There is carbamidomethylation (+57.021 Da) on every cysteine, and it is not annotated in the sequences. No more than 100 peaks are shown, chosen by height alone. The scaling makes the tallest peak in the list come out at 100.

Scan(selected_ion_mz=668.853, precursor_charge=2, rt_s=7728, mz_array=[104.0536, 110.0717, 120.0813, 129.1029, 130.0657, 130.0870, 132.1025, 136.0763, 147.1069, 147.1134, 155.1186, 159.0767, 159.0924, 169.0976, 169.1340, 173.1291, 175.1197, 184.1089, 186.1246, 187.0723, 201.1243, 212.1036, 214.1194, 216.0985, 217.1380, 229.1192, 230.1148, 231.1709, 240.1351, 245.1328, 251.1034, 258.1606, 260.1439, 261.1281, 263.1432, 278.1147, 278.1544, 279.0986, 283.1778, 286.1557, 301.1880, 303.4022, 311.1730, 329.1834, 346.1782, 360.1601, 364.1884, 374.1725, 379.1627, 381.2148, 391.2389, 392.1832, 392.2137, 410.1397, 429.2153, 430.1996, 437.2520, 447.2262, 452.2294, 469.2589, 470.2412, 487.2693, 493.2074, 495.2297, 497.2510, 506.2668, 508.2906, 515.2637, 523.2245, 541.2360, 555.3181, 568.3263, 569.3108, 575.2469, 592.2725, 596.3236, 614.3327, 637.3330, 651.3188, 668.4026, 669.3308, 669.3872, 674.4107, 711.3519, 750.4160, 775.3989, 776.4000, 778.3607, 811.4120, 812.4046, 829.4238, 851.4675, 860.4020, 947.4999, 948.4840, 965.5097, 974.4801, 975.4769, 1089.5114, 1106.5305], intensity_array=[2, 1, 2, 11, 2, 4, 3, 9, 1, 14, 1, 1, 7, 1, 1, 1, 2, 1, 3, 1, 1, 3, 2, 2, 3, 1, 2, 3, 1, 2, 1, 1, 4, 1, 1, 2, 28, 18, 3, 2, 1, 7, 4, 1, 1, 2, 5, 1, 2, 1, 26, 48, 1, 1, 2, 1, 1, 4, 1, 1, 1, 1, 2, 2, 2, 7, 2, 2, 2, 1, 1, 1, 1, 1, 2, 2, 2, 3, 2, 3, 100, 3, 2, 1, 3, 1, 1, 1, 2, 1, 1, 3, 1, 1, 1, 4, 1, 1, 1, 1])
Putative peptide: AGTVWVNTYNVL
Certainty: 95%
Mods: none; Chemical formula: C62H93N15O18; Monoisotopic mass: 1335.6823 Da; Share of listed intensity explained: 12%; Bonds covered: 7 of 11; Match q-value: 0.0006; Observed mass: 1335.691 Da; Termini: one end was not made by the enzyme; Order not fixed by the main ion series: A1-T3, N7-T8, Y9-N10
What each peak is: 132.1025 is y1; 136.0763 is immonium Y; 159.0924 is immonium W; 212.1036 is b3-H2O; 230.1148 is b3; 231.1709 is y2; 301.1880 is a4; 311.1730 is b4-H2O; 329.1834 is b4; 487.2693 is a5; 497.2510 is b5-H2O; 515.2637 is b5; 596.3236 is b6-H2O; 614.3327 is b6; 711.3519 is b7-NH3; 811.4120 is b8-H2O; 812.4046 is b8-NH3; 829.4238 is b8; 974.4801 is b9-H2O; 975.4769 is b9-H2O isotope; 1089.5114 is b10-NH3; 1106.5305 is b10

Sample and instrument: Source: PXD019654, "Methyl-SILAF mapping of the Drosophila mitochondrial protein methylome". Derived from Drosophila melanogaster. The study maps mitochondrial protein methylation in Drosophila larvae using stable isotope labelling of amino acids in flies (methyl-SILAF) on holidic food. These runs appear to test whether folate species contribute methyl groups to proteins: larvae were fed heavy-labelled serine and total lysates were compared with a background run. Protease used: trypsin. Fragmentation technique: HCD.